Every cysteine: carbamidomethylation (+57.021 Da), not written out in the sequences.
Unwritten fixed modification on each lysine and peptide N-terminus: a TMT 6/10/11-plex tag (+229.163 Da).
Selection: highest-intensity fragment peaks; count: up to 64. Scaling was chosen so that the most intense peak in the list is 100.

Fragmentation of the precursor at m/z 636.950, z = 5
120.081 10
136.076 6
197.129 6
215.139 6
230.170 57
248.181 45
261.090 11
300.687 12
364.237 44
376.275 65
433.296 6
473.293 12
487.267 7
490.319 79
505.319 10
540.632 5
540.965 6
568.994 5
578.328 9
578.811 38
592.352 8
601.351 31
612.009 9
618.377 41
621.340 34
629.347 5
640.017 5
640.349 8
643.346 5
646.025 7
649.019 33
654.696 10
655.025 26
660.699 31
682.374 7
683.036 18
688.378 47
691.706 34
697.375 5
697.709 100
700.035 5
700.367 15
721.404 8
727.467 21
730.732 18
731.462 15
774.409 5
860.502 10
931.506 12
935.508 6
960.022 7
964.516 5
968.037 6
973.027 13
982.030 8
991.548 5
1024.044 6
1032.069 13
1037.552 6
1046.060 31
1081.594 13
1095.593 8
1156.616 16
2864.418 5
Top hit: RLLDQGEDLRHGLETQVMELQNK
Confidence in the match: 99%
Modified residues: only the fixed ones; Elemental formula: C130[13C]8H232N38[15N]2O43S; Calculated monoisotopic mass: 3179.7127 Da; Share of listed intensity explained: 63%; Backbone bonds with an ion: 13 of 22; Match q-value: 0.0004; Protein match: Cingulin (CGN, Q9P2M7); Protein's organism: Homo sapiens; Precursor neutral mass: 3179.714 Da
Assignments: intact tag (230.170), int. ME (261.090), b4++ (364.237), y1 (376.275), y2-NH3 (473.293), y6-H2O++ (487.267), y2 (490.319), b12+++ (540.632), b12+++ M+1 (540.965), b13+++ (578.328), b8++ (578.811), y3-NH3 (601.351), y3 (618.377), b14+++ (621.340), b15+++ (655.025), b16+++ (697.709), b4 (727.467), b17+++ (730.732), y4 (731.462), b18+++ (774.409), y5 (860.502), b14++ (931.506), b15-H2O++ (973.027), b15++ (982.030), y6 (991.548), b16-NH3++ (1037.552), b16++ (1046.060), b17++ (1095.593), b8 (1156.616)

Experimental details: The sample comes from Homo sapiens. Sample details: material: lung tissue; clinical group: never-smoker lung adenocarcinoma without EGFR or ALK alteration; extract: tryptic peptides, high-pH reversed-phase fraction, global proteome; fraction: 17. Proteins were digested with trypsin. Spectra were recorded on Q Exactive using HCD fragmentation.